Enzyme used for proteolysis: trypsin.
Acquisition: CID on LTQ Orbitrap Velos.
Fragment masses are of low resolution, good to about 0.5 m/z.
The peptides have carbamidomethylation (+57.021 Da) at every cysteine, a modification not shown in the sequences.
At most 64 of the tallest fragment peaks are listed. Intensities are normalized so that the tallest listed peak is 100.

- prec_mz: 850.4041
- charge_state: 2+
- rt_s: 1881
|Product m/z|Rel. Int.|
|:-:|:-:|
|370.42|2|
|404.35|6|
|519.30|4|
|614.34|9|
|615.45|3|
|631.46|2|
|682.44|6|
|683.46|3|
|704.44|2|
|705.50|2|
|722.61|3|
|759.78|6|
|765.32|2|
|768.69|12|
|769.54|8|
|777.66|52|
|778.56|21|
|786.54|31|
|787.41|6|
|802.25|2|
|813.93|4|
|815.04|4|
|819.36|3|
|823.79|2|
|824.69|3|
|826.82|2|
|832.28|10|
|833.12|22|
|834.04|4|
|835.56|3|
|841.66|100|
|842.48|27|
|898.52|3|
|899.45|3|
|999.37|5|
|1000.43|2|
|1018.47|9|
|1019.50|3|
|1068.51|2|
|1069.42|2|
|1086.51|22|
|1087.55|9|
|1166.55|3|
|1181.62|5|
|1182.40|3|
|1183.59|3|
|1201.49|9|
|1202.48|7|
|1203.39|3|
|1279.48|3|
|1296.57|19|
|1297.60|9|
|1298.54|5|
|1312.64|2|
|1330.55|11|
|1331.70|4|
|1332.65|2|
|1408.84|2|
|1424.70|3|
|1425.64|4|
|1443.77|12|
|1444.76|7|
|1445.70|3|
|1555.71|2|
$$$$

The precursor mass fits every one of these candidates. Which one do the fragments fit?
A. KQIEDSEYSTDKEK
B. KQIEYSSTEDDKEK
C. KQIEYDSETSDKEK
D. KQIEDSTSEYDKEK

Select D (KQIEDSTSEYDKEK).

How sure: very strong, 99%
Fragment assignments:
841.66,prec-H2O 2+
777.66,b13 2+ or y13-H2O 2+
786.54,y13 2+
1086.51,y9
1296.57,b11
1443.77,y12
1330.55,y11
614.34,b5
1297.60,b11 iso1
1018.47,b9
1087.55,y9 iso1
1201.49,y10
1444.76,y12 iso1
1202.48,y10 iso1
404.35,y3
682.44,y5
1181.62,b10
1331.70,y11 iso1
519.30,y4
1425.64,y12-H2O
1019.50,b9 iso1
898.52,y7
615.45,b5 iso1
1183.59,y10-H2O
1424.70,b12
1279.48,b11-NH3
1068.51,y9-H2O
1312.64,y11-H2O